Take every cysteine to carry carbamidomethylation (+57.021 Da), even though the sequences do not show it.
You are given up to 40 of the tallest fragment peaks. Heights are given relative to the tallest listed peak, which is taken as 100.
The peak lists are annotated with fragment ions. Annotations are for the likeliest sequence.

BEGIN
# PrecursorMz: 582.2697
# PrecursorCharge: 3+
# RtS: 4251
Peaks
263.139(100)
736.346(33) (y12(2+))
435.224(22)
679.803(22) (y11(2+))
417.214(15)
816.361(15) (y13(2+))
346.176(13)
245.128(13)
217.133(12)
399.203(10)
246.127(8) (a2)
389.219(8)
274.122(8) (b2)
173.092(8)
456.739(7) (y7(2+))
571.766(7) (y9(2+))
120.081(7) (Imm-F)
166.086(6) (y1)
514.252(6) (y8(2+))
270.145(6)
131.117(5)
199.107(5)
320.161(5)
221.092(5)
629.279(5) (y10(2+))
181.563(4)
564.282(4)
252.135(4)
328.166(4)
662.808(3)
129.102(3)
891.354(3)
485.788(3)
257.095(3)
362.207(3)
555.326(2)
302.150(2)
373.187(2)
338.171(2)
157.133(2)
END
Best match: LCITDDDFERSRAF
Conf.: very high, 99%
Competing matches: none found
Modified residues: only the fixed ones; Calculated monoisotopic mass: 1743.7886 Da; Mass error: -0.8 ppm; Protein match: Vesicle-associated membrane protein 7 (VAMP7, P51809); Protein's organism: Homo sapiens; Order not shown by the fragments: F8-A13

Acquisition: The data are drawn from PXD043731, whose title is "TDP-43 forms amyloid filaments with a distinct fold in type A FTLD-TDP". Sample organism: Homo sapiens. Proteolytic enzyme: chymotrypsin. Recorded with HCD fragmentation (instrument: Orbitrap Eclipse).